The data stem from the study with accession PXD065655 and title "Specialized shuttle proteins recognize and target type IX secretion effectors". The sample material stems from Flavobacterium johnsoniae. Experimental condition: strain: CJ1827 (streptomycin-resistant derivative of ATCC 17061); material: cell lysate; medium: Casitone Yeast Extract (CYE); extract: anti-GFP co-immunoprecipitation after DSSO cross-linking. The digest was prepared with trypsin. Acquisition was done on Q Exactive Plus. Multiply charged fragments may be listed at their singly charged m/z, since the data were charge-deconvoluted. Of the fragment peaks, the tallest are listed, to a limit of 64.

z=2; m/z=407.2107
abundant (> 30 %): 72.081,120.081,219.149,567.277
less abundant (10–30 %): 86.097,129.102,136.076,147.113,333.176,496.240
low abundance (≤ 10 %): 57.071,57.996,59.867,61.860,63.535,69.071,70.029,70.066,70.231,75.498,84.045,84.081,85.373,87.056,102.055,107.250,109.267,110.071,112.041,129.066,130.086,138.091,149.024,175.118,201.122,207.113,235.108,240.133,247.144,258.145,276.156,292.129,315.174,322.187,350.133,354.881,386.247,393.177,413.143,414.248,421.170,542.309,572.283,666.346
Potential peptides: {"FVAYGEK": "99%"}
Modifications: none; Calculated mass: 812.4069 Da; Explained intensity: 82%; Order not shown by the fragments: none
Fragment matches: 147.11 [y1]; 276.16 [y2]; 333.18 [y3]; 496.24 [y4]; 567.28 [y5]; 666.35 [y6]; 247.14 [b2]; 129.10 [y1-H2O]; 130.09 [y1-NH3]; 258.15 [y2-H2O]; 219.15 [a2]; 207.11 [int(AY-CO)]; 235.11 [int(AY)]; 292.13 [int(AYG)]; 350.13 [int(YGE)]; 421.17 [int(AYGE)]; 72.08 [V immonium]; 84.05 [E-H2O immonium]; 84.08 [K-NH3 immonium]; 102.06 [E immonium]; 120.08 [F immonium]; 136.08 [Y immonium]